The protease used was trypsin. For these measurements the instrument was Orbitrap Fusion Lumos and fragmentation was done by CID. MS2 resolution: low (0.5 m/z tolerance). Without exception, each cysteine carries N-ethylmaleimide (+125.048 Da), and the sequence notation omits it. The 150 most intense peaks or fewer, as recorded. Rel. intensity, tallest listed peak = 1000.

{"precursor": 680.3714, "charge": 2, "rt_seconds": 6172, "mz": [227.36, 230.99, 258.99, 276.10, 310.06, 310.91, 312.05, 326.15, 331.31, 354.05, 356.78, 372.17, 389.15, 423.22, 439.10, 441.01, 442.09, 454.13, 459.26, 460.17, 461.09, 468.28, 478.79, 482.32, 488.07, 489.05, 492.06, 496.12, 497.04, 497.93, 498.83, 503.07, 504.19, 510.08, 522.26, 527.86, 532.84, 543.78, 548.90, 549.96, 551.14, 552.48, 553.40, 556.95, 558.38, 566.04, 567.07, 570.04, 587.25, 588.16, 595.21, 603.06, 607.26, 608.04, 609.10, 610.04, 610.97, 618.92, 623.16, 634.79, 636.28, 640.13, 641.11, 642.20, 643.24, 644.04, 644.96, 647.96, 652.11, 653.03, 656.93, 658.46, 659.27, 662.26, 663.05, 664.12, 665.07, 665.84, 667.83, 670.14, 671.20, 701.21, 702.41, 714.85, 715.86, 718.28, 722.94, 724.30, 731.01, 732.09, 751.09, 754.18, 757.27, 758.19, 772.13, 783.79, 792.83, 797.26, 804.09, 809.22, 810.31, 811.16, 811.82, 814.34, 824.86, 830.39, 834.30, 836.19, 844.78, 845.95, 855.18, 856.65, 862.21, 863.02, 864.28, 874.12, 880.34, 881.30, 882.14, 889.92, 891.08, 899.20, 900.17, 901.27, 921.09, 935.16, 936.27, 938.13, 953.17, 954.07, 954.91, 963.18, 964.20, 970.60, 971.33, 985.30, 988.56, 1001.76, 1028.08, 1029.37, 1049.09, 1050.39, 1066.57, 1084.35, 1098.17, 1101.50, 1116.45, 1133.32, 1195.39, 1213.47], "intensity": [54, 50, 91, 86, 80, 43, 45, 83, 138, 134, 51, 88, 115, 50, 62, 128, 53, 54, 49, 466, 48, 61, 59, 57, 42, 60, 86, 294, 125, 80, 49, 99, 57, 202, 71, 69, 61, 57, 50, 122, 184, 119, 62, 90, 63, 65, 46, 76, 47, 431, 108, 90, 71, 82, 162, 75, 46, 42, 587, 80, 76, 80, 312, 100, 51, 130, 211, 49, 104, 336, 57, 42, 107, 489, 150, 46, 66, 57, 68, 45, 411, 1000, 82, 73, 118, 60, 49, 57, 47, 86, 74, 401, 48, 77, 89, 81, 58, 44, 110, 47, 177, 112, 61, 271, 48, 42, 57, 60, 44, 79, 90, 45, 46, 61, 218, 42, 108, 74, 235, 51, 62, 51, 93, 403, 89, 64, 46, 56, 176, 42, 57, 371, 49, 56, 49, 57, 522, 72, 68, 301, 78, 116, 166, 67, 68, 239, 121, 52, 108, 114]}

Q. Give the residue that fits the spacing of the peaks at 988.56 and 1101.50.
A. The peaks are 112.94 apart, matching leucine or isoleucine (L/I) with residue mass 113.08.

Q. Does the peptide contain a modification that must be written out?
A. None to report.

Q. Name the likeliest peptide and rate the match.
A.
* EEISSILQALEK, very strong

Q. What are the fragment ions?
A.
y2	276.10
y3	389.15
y4	460.17
y5	588.16
y6	701.21
y7	814.34
y8	901.27
y9	988.56
y10	1101.50
y10++	551.14
b2	258.99
b6	659.27
b7	772.13
b8	900.17
b9	971.33
b11	1213.47
b3-H2O	354.05
b4-H2O	441.01
b6-H2O	641.11
b7-H2O	754.18
b11-H2O	1195.39
a2	230.99
b3 or y3-NH3	372.17
precursor-H2O++	671.20
y4 iso1	461.09
b6-H2O iso1	642.20

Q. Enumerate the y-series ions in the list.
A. y2, y3, y4, y5, y6, y7, y8, y9 and y10.

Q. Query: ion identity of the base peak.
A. m/z 701.21 is due to y6, that is, the last 6 residues (LQALEK), charge 1+.

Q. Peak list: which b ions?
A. b2, b6, b7, b8, b9 and b11.